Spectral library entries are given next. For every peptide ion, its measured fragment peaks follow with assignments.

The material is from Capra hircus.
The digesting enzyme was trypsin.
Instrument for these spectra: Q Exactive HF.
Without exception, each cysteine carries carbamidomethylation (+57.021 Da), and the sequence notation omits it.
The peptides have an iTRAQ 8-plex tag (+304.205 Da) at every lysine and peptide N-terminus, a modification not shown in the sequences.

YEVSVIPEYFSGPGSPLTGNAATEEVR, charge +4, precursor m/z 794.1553
101.0710(165)
102.0553(221) (immonium E)
109.8009(128)
110.0713(710)
133.0426(131)
136.0758(748) (immonium Y)
139.0859(143)
141.0923(231)
145.1005(174)
147.1094(230)
155.0820(215) (internal-GP)
157.1331(145)
163.1117(198)
165.6390(123)
169.0973(143)
175.1192(457) (y1+)
182.5457(122)
183.1134(156)
183.1493(316) (internal-IP-CO)
199.1082(313) (internal-PE-CO)
201.1821(374)
203.1841(316)
205.1903(236)
211.1456(191) (internal-IP)
219.1928(389)
221.1938(361)
223.2015(170)
227.1028(999) (internal-PE)
227.4150(330)
227.4401(154)
235.1091(159) (internal-FS)
242.1126(243) (internal-SGP)
274.1861(275) (y2+)
305.2089(371)
383.2082(268)
390.1689(311)
418.2914(344)
440.2794(155) (a1+)
451.3163(882)
468.2746(289) (b1+)
580.3620(215)
597.3172(552) (b2+)
620.3202(131) (y12-H2O++)
629.3278(178) (y12++)
633.3236(361) (y5+)
696.3820(445) (b3+)
704.3600(402) (y6+)
736.4553(121)
741.3812(271)
765.4044(751) (b4-H2O+)
775.3983(302) (y7+)
783.4095(684) (b4+)
854.4749(218)
864.4726(241) (b5-H2O+)
882.4784(651) (b5+)
911.4855(166)
946.4639(290) (y9+)
995.5656(326) (b6+)
1047.5072(308) (y10+)
1139.6190(151)
1160.5763(148) (y11+)
1257.6427(206) (y12+)
1258.6484(298) (y12+ isotope)
2885.4495(137)
How sure: secure, 99%

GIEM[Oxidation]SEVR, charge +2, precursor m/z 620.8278
102.0551(64) (immonium E)
141.0927(45)
142.0978(55)
145.1008(72)
147.1091(98)
158.0927(95) (y1-NH3+)
159.1028(77)
163.1121(51)
165.1183(35)
171.1288(36)
175.1192(427) (y1+)
201.1817(209)
203.1836(138)
205.1906(98)
219.1921(66)
221.1947(82)
223.2023(39)
227.4116(53)
227.4388(49)
257.1618(108) (y2-NH3+)
274.1878(539) (y2+)
282.1064(41)
300.1185(36)
300.1582(35)
305.2115(38) (intact tag)
328.2010(46)
362.2309(333) (b1+)
403.2311(82) (y3+)
447.3214(168) (a2+)
473.2365(37) (y4-NH3+)
475.3155(207) (b2+)
490.2621(84) (y4+)
498.2263(134)
545.8105(172)
566.8168(53)
573.2985(173) (y5-CH4SO+)
576.3610(83) (a3+)
588.8278(762) (precursor-CH4SO++)
601.2935(34)
604.3579(173) (b3+)
613.3203(32)
684.3309(55)
687.3925(73)
702.3337(132)
756.4202(46)
774.4205(49)
786.4065(65)
815.4286(56) (y7-CH4SO+)
854.4386(47)
872.4471(999)
875.4796(50)
903.4648(177)
936.4608(58)
954.4418(34)
956.4622(87)
958.4706(97)
1010.5207(36)
1012.5336(67)
1016.5396(93)
1018.5344(41)
1028.5375(110)
1030.5493(149)
1034.5465(194)
1036.5555(112)
How sure: secure, 99%